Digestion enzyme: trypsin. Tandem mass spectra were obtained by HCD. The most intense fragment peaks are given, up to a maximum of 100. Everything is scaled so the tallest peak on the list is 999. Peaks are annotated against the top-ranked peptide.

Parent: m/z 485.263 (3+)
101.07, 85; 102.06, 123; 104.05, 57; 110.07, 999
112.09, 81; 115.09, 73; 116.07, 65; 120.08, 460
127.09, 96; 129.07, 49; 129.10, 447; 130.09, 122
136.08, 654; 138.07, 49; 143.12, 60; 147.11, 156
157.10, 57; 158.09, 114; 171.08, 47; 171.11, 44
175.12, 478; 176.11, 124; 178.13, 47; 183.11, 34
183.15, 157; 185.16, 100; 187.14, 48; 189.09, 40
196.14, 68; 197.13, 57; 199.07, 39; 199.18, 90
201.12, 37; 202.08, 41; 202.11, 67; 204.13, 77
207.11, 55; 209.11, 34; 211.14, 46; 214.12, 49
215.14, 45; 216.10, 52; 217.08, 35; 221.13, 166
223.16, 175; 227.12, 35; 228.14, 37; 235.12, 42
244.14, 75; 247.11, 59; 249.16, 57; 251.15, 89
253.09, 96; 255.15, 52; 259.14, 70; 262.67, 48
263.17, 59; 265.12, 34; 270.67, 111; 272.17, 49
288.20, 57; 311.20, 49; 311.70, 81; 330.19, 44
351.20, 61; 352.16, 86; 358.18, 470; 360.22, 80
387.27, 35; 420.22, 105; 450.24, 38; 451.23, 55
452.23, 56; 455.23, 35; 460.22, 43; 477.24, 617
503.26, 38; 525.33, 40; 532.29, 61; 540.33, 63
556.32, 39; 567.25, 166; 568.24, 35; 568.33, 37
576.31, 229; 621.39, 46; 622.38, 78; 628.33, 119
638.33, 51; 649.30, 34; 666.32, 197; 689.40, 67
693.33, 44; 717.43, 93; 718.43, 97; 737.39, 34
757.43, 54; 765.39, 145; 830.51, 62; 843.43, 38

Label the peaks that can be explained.
175.12 y1; 420.22 y4; 477.24 y5; 576.31 y6; 689.40 y7; 216.10 b2; 452.23 b4; 567.25 b5; 666.32 b6; 765.39 b7; 158.09 y1-NH3; 259.14 y2-NH3; 460.22 y5-NH3; 199.07 b2-NH3; 649.30 b6-NH3; 638.33 a6; 737.39 a7; 202.08 GGS internal; 352.16 VHD internal; 451.23 VHDV internal; 110.07 imm H; 112.09 imm R-NH3

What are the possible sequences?
NTVHDVVLVGGSTR
Confidence: confident, 99%
Alternatives: n/a

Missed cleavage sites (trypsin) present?
Zero.